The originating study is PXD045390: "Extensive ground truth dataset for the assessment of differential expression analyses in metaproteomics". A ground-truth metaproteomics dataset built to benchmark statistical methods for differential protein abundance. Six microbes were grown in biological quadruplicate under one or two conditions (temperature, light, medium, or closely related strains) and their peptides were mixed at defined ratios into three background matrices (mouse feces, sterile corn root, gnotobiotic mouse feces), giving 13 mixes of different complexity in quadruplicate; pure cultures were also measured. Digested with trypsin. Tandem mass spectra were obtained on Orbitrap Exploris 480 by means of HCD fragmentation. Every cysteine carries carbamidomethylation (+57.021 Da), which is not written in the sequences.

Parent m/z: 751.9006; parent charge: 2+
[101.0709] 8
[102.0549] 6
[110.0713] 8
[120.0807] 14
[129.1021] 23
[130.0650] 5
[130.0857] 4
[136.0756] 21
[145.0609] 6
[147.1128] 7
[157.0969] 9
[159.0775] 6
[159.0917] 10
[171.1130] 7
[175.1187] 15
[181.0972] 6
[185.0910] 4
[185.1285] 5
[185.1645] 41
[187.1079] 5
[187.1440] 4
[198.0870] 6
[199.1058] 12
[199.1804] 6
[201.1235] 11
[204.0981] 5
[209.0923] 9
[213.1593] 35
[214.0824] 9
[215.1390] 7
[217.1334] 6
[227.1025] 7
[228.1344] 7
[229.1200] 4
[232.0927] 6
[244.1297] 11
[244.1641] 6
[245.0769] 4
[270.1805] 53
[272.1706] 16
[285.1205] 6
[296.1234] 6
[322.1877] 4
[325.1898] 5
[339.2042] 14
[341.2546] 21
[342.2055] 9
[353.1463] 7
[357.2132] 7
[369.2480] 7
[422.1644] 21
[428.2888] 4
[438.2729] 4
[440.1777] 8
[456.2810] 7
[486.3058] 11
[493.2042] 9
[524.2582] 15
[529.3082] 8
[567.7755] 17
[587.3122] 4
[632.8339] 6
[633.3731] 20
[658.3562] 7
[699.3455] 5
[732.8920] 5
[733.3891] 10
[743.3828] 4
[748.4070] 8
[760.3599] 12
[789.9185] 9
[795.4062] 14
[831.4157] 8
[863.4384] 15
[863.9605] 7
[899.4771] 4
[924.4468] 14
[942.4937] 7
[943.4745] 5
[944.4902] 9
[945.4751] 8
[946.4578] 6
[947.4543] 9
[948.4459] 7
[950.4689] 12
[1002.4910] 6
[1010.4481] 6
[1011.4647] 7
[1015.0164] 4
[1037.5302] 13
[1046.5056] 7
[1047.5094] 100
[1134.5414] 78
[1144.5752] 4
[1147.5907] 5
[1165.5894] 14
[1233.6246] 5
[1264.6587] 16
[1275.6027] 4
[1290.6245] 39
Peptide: VLGVSPSDDFPTIR 0.99
Error: +6.0 ppm
Intensity explained: 54%
Cleavages seen: 10 of 13
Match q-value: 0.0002
Measured neutral mass: 1501.787 Da
Order not fixed by the main ion series: V1-L2, P11-I13
Explained peaks: 1047.51 y9, 1134.54 y10, 270.18 b3, 185.16 a2, 1290.62 y12, 213.16 b2, 129.10 int(GV-28), 341.25 a4, 633.37 y5, 567.78 y10^2, 524.26 y9^2, 863.44 y7, 175.12 y1, 120.08 immonium F, 950.47 y8, 199.11 int(PT), 244.13 int(GVS), 486.31 y4, 157.10 int(GV), 748.41 y6, 369.25 b4, 215.14 int(TI), 171.11 int(LG), 456.28 b5, 357.21 int(LGVS), 181.10 int(PT-18), 187.11 int(VS), 1233.62 y11, 428.29 a5, 187.14 int(TI-28), 743.38 p-17^2, 185.09 int(SP), 438.27 b5-18
Likely interfering peptide: EPSGSAFNSIVQLEHESGIPR, 3+, precursor 752.04. Ions: 227.10 b2, 272.17 y2, 529.31 y5, 795.41 y7, 924.45 y8, 1037.53 y9, 1165.59 y10, 1264.66 y11